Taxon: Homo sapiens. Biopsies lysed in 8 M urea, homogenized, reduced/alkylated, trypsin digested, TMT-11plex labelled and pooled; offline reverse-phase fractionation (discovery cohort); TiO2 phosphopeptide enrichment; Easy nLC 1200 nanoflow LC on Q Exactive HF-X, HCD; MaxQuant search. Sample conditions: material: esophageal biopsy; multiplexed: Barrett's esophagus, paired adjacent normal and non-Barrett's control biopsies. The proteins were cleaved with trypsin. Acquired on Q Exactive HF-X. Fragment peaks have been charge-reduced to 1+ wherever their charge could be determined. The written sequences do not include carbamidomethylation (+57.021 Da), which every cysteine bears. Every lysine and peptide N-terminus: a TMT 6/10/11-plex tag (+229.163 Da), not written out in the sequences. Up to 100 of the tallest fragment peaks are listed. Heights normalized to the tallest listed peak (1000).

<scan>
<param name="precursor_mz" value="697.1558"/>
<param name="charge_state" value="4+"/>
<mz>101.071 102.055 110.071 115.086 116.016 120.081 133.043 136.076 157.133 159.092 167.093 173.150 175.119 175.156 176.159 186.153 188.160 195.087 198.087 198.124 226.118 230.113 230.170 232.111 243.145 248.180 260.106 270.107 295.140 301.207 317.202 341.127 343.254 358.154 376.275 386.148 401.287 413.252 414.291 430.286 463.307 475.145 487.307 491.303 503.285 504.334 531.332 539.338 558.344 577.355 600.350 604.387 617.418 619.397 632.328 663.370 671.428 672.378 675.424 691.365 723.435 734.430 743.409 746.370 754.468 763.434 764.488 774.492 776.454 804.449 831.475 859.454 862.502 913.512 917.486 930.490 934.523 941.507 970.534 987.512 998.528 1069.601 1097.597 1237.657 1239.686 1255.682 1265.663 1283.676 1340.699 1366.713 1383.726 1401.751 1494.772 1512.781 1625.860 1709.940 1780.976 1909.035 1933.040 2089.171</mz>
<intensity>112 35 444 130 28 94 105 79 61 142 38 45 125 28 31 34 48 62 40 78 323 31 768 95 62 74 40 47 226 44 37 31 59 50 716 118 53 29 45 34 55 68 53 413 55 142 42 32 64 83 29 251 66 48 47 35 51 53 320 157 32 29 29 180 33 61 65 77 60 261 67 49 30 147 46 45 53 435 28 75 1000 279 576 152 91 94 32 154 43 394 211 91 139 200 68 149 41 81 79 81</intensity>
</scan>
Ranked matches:
  LCENIAGHLKDAQIFIQK - low
  LCENIAGHLKDAQLFIQK - low
Fragment ions, assuming the first:
y1: 376.28
y2: 504.33
y3: 617.42
y4: 764.49
b1: 343.25
b2: 503.29
b3: 632.33
b4: 746.37
b5: 859.45
b6: 930.49
b7: 987.51
b9: 1237.66
b11: 1709.94
b12: 1780.98
b13: 1909.04
y2-NH3: 487.31
int. HLKD: 723.44
Imm-Q: 101.07
Imm-E: 102.06
Imm-H: 110.07
Imm-F: 120.08
Imm-C(cam): 133.04
cleaved tag: 230.17